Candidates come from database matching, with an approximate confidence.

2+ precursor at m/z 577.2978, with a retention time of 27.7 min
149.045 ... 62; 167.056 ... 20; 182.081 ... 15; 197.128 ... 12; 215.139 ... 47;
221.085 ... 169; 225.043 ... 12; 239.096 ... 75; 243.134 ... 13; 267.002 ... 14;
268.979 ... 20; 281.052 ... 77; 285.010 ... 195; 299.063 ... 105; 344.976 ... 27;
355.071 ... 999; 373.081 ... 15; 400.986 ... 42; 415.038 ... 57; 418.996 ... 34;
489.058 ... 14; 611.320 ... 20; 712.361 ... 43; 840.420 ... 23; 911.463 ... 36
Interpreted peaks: 182.08 [y1 +Y] | 611.32 [y5] | 712.36 [y6 +T] | 840.42 [y7 +Q] | 911.46 [y8 +A] | 243.13 [b2 +EL] | 215.14 [a2]
Sequences that fit:
#1 ELAQTTRTAY: 0.90
Modifications: none; Elemental formula: C49H80N14O18; Calculated mass: 1152.5775 Da; Order not shown by the fragments: E1-L2, T6-A9

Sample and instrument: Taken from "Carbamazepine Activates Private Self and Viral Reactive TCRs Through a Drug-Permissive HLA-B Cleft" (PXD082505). Origin (species): Homo sapiens. Recorded for this sample: strain: 721.221 B-lymphoblastoid cell line (monoallelic HLA); material: cells; genotype: HLA-B*15:02; treatment: no drug; extract: HLA class I-bound peptides (W6/32 immunoprecipitation, acid elution). Sample preparation did not include digestion with a protease. Measured on Orbitrap Fusion (HCD).